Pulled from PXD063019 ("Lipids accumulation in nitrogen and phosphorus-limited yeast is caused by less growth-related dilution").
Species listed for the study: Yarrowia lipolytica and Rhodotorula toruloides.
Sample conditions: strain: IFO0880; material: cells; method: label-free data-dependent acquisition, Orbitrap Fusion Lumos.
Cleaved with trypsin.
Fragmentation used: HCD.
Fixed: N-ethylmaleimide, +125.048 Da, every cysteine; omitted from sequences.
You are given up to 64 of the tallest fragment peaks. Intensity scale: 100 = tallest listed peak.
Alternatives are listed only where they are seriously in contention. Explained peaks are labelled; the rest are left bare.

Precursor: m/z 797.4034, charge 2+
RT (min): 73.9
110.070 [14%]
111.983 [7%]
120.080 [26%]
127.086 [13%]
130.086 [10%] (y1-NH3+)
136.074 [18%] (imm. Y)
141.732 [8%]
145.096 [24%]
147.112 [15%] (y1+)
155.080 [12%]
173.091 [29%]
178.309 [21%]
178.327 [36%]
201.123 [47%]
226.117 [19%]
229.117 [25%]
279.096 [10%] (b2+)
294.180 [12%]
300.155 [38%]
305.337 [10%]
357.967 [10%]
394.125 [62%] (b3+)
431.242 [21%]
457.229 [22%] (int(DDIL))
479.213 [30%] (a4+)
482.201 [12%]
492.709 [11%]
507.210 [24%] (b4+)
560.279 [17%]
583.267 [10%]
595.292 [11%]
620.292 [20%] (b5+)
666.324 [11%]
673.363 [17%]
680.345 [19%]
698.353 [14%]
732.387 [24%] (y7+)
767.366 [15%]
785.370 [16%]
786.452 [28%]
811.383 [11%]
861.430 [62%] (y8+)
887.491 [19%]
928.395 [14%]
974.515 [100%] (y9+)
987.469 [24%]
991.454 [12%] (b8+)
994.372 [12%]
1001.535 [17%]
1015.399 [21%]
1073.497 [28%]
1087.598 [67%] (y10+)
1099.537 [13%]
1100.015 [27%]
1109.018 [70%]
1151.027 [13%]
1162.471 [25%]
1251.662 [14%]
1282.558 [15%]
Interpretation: YDDILIEESAAVQK (confidence 99%)
PTMs: none; Chemical formula: C70H112N16O26; Monoisotopic mass: 1592.7934 Da; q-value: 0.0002; Neutral mass: 1592.792 Da